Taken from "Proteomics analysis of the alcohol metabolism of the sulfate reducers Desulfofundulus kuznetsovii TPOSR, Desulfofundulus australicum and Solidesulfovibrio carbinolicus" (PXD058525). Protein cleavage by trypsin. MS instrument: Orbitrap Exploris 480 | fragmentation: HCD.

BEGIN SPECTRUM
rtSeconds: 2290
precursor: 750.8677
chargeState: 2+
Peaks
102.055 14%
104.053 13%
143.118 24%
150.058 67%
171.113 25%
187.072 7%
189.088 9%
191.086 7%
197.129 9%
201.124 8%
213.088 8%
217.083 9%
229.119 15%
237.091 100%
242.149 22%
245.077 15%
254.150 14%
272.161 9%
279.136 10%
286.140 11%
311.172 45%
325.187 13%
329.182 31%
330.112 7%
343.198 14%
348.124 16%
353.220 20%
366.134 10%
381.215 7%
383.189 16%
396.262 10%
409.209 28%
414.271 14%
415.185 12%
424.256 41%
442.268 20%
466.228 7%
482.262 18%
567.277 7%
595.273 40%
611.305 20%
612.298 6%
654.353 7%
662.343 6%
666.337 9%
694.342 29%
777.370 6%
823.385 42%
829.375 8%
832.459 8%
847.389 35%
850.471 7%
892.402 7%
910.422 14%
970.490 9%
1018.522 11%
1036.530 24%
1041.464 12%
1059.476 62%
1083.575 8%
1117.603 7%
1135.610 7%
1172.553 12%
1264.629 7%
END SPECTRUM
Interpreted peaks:
* 150.06 = y1 +M
* 237.09 = y2 +S
* 366.13 = y3 +E
* 847.39 = y8
* 1059.48 = y10 +PD
* 1172.55 = y11 +L
* 171.11 = b2 +AV
* 242.15 = b3 +A
* 329.18 = b4 +S
* 442.27 = b5 +L
* 654.35 = b7 +PD
* 850.47 = b9 +PV
* 1036.53 = b11 +GE
* 1135.61 = b12 +V
* 348.12 = y3-18
* 829.38 = y8-18
* 1041.46 = y10-18
* 311.17 = b4-18
* 424.26 = b5-18
* 832.46 = b9-18
* 1018.52 = b11-18
* 1117.60 = b12-18
* 143.12 = a2
* 414.27 = a5
* 187.07 = int(GE)
* 189.09 = int(ES-28)
* 197.13 = int(PV)
* 201.12 = int(SL)
* 213.09 = int(PD)
* 217.08 = int(ES)
* 229.12 = int(EV)
* 254.15 = int(PVG)
* 272.16 = int(ASL)
* 286.14 = int(VGE)
* 409.21 = int(PDPV)
* 415.19 = int(GEVE)
* 466.23 = int(PDPVG)
* 482.26 = int(PVGEV)
* 595.27 = int(PDPVGE)
* 611.31 = int(PVGEVE)
* 102.06 = imm. E
* 104.05 = imm. M
Rank 1: AVASLPDPVGEVESM (secure, 99%)
Modified residues: none
Chemical formula: C64H105N15O24S
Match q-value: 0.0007
Termini: one end was not made by the enzyme